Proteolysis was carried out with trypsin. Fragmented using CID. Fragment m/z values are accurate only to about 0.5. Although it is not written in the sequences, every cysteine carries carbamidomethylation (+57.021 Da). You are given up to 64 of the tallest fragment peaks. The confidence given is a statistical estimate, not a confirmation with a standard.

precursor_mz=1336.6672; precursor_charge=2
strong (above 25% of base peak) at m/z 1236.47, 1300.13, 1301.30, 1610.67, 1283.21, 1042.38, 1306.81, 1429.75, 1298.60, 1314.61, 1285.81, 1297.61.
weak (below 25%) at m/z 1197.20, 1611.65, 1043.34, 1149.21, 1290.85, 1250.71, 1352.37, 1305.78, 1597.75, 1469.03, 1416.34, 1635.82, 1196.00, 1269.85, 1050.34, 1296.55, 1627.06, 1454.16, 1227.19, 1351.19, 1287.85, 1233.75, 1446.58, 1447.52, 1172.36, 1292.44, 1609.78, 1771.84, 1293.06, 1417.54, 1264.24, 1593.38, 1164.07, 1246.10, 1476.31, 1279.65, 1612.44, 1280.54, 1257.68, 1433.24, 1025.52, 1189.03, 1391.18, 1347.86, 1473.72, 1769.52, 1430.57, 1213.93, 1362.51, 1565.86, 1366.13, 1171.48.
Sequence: SIPVFNYQLYFQEPGVAEAELEK at M+1 (confidence 30%); or anything else (confidence 70%)
Marked peaks:
y10: 1042.38
y11: 1171.48
y13: 1446.58
y14: 1609.78
y21^2: 1236.47
y10-NH3: 1025.52
y10+i: 1043.34
y13+i: 1447.52